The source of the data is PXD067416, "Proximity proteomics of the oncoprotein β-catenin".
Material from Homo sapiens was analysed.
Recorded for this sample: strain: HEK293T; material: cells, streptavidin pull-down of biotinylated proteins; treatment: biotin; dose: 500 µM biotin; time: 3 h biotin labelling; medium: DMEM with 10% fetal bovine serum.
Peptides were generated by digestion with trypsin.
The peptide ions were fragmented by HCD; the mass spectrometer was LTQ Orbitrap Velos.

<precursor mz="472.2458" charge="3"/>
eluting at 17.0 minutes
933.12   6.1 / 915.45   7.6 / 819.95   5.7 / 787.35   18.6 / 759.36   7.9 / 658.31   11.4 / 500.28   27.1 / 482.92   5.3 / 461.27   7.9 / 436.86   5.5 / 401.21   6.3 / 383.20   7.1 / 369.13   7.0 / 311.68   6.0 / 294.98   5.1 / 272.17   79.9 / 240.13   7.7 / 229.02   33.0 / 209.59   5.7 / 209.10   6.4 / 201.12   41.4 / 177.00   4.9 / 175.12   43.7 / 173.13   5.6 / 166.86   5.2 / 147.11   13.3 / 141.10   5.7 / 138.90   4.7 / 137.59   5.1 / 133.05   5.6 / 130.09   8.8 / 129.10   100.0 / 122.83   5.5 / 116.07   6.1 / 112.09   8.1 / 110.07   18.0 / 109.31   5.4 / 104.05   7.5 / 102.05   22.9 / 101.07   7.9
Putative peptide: DLDRASEKVEPR, 0.99
Calculated mass: 1413.7212 Da; Share of listed intensity explained: 48%; Cleavages seen: 6 of 11; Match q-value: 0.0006; Protein's organism: Homo sapiens; Neutral mass: 1413.716 Da; Order taken from the database: D1-S6
Marked peaks:
102.05 immonium E
112.09 immonium R-NH3
175.12 y1
201.12 a2
272.17 y2
383.20 y3-H2O
401.21 y3
500.28 y4
658.31 b6
759.36 a7
787.35 b7
915.45 b8